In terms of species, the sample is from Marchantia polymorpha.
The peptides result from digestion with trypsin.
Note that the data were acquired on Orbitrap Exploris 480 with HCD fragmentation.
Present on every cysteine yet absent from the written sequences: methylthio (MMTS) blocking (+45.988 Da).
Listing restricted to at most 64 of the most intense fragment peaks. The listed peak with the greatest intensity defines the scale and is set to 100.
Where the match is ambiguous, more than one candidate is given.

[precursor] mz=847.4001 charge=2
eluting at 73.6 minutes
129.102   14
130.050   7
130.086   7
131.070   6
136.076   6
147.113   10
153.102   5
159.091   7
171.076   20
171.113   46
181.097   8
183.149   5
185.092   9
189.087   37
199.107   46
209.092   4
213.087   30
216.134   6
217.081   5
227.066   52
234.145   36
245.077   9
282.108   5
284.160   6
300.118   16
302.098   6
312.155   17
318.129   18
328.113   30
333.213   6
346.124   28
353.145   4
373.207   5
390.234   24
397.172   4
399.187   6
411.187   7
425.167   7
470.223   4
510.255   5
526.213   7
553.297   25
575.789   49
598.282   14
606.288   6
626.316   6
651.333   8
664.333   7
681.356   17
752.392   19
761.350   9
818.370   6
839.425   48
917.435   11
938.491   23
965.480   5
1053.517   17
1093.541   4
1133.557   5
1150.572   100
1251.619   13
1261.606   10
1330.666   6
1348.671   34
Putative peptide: (ac)-SDTPTPDVSAQYGVSK
ID confidence: 99%
Monoisotopic mass: 1692.7843 Da; Mass error: +0.8 ppm; Backbone bonds with an ion: 15 of 15; From protein: Kinesin-like calmodulin-binding protein (MARPO_0012s0174, A0A1L7B568); Protein positions: 2-17
Annotated peaks:
y1: 147.11
y2: 234.15
y3: 333.21
y4: 390.23
y5: 553.30
y6: 681.36
y7: 752.39
y8: 839.43
y9: 938.49
y10: 1053.52
y11: 1150.57
y11^2+: 575.79
y12: 1251.62
y12^2+: 626.32
y13: 1348.67
b1: 130.05
b2: 245.08
b3: 346.12
y1-18: 129.10
y1-17: 130.09
y2-18: 216.13
y4-17: 373.21
y6-17: 664.33
y13-18: 1330.67
b2-18: 227.07
b3-18: 328.11
b4-18: 425.17
b5-18: 526.21
a2: 217.08
a3: 318.13
int(TP-28): 171.11
int(TP-18): 181.10
int(PD-28): 185.09
int(TP): 199.11
int(PD): 213.09
int(PDV): 312.16
int(PDVS): 399.19
int(PTPD): 411.19
int(PDVSA): 470.22
int(PTPDV): 510.26
int(PDVSAQ): 598.28
Y immonium: 136.08